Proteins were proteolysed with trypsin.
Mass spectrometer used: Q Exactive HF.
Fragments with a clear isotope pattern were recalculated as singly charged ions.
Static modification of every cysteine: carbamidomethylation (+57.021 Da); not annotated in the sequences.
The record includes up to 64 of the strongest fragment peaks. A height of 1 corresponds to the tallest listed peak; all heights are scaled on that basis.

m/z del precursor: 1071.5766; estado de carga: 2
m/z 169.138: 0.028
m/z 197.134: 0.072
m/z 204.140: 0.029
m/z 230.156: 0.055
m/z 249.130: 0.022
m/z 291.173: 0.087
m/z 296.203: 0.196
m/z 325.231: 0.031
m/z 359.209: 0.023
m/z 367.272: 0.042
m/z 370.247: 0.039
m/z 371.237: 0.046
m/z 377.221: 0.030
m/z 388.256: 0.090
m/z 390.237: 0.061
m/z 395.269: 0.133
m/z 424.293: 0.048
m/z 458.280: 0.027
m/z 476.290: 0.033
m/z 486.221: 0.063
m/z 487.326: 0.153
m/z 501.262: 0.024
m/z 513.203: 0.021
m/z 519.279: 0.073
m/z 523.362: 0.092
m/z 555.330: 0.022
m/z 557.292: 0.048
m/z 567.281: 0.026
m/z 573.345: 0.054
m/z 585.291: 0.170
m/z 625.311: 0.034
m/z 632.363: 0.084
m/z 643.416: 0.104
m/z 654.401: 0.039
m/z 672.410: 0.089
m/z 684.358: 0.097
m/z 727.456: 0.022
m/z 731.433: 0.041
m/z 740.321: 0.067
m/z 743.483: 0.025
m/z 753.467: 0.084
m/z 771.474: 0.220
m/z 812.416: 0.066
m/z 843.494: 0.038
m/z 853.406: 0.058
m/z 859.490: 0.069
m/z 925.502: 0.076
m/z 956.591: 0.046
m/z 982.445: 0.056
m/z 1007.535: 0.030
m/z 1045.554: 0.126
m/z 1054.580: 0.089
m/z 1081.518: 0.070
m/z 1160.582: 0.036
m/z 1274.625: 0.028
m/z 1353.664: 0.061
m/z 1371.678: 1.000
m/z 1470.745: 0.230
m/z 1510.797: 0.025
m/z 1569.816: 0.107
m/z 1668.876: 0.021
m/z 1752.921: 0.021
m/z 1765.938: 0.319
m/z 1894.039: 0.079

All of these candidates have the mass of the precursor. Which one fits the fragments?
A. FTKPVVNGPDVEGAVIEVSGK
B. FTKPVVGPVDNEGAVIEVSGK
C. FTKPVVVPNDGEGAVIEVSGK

Answer: C (FTKPVVVPNDGEGAVIEVSGK). b and y ions matched: 15 for A, 15 for B and 20 for C.

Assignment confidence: 0.99
Matched peaks: 359.209 = b3-18 | 377.221 = b3 | 390.237 = y4 | 395.269 = internal PVVV | 424.293 = internal KPVV | 519.279 = y5 | 555.330 = b5-18 | 573.345 = b5 | 632.363 = y6 | 654.401 = b6-18 | 672.410 = b6 | 731.433 = y7 | 743.483 = a7 | 753.467 = b7-18 | 771.474 = b7 | 859.490 = y9 | 1045.554 = y11 | 1160.582 = y12 | 1274.625 = y13 | 1353.664 = y14-18 | 1371.678 = y14 | 1470.745 = y15 | 1510.797 = b15 | 1569.816 = y16 | 1668.876 = y17 | 1752.921 = b17 | 1765.938 = y18 | 1894.039 = y19